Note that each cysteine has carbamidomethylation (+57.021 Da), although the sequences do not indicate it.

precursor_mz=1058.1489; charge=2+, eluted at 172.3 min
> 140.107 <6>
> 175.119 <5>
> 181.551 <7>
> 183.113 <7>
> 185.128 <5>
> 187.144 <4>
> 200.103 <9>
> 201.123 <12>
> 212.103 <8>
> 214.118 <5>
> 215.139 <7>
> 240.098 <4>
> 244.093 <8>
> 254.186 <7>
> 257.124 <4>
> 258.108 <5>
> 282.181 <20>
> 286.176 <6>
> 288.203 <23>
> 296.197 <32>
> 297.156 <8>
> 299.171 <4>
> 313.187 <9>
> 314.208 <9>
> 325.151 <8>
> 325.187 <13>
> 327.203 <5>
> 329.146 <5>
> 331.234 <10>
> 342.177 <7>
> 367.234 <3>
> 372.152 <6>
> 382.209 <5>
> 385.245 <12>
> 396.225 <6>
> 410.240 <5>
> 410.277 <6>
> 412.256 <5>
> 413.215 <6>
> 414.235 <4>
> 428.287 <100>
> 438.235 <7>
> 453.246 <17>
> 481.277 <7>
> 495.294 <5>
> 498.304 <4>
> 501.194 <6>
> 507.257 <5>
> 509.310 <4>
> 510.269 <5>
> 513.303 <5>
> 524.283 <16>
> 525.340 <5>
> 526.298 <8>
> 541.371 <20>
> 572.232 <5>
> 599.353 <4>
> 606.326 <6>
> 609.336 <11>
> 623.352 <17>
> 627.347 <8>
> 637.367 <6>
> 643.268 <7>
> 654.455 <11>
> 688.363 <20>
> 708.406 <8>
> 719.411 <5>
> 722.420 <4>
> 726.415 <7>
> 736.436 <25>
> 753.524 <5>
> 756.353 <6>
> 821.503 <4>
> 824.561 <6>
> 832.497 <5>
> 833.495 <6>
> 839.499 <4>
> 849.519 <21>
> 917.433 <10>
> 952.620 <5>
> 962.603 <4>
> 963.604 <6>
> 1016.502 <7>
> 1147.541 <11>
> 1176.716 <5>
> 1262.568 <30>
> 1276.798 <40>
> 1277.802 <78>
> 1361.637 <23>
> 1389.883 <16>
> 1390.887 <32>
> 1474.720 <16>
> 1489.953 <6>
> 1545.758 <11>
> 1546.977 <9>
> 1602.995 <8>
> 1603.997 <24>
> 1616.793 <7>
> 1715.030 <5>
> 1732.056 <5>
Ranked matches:
1. VTIAQGGVLPNIQAVLLPK[Propionyl]K - 0.90
Chemical formula: C98H171N25O26
Monoisotopic mass: 2114.2827 Da
Precursor mass error: +0.3 ppm
Cleavages seen: 14 of 19
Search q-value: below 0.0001
Neutral mass: 2114.283 Da
Labelled peaks: 331.234 is y2+ +K[Propionyl]K, 428.287 is y3+ +P, 541.371 is y4+ +L, 654.455 is y5+ +L, 753.524 is y6+ +V, 824.561 is y7+ +A, 952.620 is y8+ +Q, 1276.798 is y11+ +PNI, 1389.883 is y12+ +L, 1602.995 is y15+ +GGV, 201.123 is b2+ +VT, 314.208 is b3+ +I, 385.245 is b4+ +A, 513.303 is b5+ +Q, 627.347 is b7+ +GG, 726.415 is b8+ +V, 839.499 is b9+ +L, 410.277 is y3-H2O+, 183.113 is b2-H2O+, 296.197 is b3-H2O+, 367.234 is b4-H2O+, 495.294 is b5-H2O+, 609.336 is b7-H2O+, 708.406 is b8-H2O+, 599.353 is a7+, 214.118 is int(GGV), 257.124 is int(AQG), 286.176 is int(TIA), 299.171 is int(QAV), 313.187 is int(IAQ), 325.187 is int(LPN), 327.203 is int(GGVL), 342.177 is int(QGGV), 412.256 is int(IQAV), 414.235 is int(TIAQ), 453.246 is int(PNIQ), 524.283 is int(PNIQA), 623.352 is int(PNIQAV)

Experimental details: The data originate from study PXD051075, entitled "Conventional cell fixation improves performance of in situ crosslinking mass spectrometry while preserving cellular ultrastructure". Organisms in this study: Escherichia coli and Homo sapiens. Sample conditions: strain: A549; material: cells; treatment: no fixation; dose: 1 mM labeling reagent; time: 30 min labeling; medium: Ham's F-12K with 10% FBS. The digesting enzyme was trypsin. Spectra from Orbitrap Eclipse, fragmentation method HCD.